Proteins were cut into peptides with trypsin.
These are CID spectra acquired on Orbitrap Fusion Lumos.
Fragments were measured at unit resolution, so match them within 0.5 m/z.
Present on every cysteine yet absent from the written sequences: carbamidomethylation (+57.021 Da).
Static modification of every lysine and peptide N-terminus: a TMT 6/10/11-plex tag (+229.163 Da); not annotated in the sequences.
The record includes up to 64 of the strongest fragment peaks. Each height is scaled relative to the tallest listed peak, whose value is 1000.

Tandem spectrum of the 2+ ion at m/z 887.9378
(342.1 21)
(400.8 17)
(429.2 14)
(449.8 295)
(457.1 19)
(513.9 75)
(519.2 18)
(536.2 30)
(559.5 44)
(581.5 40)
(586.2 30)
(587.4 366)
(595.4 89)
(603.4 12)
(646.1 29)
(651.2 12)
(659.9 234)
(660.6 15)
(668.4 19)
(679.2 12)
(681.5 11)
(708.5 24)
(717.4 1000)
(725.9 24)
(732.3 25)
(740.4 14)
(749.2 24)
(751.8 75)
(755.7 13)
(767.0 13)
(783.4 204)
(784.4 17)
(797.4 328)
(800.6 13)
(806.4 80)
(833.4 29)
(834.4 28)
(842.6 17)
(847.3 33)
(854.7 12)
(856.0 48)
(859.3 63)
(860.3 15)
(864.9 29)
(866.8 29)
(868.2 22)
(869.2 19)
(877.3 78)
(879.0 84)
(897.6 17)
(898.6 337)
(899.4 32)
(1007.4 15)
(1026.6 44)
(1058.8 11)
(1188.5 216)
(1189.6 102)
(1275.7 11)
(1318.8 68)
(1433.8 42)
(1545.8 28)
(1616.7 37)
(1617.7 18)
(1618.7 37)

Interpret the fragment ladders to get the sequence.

The precursor at m/z 887.9378 with charge 2+ has a neutral mass of 1773.861 Da.

y series read C-terminus first; origin at water plus a proton (19.018):
y2 342.1: +323.1 = possibly C(+57.02) + Y, or H + W
y3 457.1: +115.0 = D
y4 586.2: +129.1 = E
y5 749.2: +163.0 = Y
y6 877.3: +128.1 = Q
y? 1188.5: +311.2 = a gap that this step does not resolve
From the last y ion to the whole peptide (MH+): 586.4 = K(+229.16) with the terminal +229.16

Start at 1.007 (a proton) and follow the b series from the N-terminus:
b1 587.4: +586.4 = K(+229.16) with the terminal +229.16
b3 783.4: +196.0 = possibly P + V
b4 898.6: +115.2 = D
b5 1026.6: +128.0 = Q
b7 1318.8: +292.2 = possibly E + Y
b8 1433.8: +115.0 = D
How far from the last b ion to MH+ minus water? 323.1 = possibly C(+57.02) + Y, or H + W

Reading, N- to C-terminus: K[196.0 Da]DQYED[323.1 Da] (unresolved stretches are given as masses).

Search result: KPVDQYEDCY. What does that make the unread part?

PV accounts for the 196.0 gap (calc. 196.121).
C[Carbamidomethyl]Y accounts for the 323.1 gap (calc. 323.094).
Its calculated mass is 1773.865 Da, and the precursor gives 1773.861.

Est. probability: 0.99
Assignments: 717.4: b8++ | 587.4: b1 | 898.6: b4 | 797.4: b9++ | 659.9: b7++ | 1188.5: y9 | 783.4: b3 | 595.4: b6++ | 879.0: parent-H2O++ | 877.3: y6 | 513.9: b5++ | 1318.8: b7 | 859.3: y6-H2O | 559.5: a1 | 1026.6: b5 | 1433.8: b8 | 899.4: b4 13C | 586.2: y4 | 749.2: y5 | 342.1: y2 | 457.1: y3 | 784.4: b3 13C